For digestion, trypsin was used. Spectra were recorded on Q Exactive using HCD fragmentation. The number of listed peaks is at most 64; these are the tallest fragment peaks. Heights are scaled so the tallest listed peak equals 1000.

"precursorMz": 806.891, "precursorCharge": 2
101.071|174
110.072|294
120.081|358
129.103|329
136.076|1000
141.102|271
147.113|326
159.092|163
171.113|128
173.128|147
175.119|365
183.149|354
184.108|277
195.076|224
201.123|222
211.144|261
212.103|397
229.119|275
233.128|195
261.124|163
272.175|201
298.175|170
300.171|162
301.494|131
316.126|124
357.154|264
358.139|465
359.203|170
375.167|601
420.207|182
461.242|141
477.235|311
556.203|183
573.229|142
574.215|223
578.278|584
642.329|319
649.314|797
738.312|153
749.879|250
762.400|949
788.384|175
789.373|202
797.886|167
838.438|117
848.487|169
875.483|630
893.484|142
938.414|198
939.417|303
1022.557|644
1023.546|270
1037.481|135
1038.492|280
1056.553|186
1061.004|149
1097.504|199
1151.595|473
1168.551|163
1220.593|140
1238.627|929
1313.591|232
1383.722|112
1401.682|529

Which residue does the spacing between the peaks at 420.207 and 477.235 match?
The gap is 57.028, which matches glycine (G), residue mass 57.021.

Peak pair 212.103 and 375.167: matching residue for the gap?
gap=163.064; residue=tyrosine (Y); residue mass=163.063

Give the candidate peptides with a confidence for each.
NPYSEFILATGSADK (confidence 0.90)

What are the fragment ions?
- Imm-Y, 136.076
- y8, 762.400
- y12, 1238.627
- y7, 649.314
- y10, 1022.557
- y9, 875.483
- b3, 375.167
- y6, 578.278
- y13, 1401.682
- y11, 1151.595
- b3-NH3, 358.139
- b2, 212.103
- Imm-F, 120.081
- y1-H2O, 129.103
- y1, 147.113
- y5, 477.235
- a2, 184.108
- b3-H2O, 357.154
- y14++, 749.879
- b2-NH3, 195.076
- b5-NH3, 574.215
- PY-CO internal, 233.128
- y4, 420.207
- parent-H2O++, 797.886
- PY internal, 261.124
- b6, 738.312
- b5-H2O, 573.229

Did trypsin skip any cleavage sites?
No, none.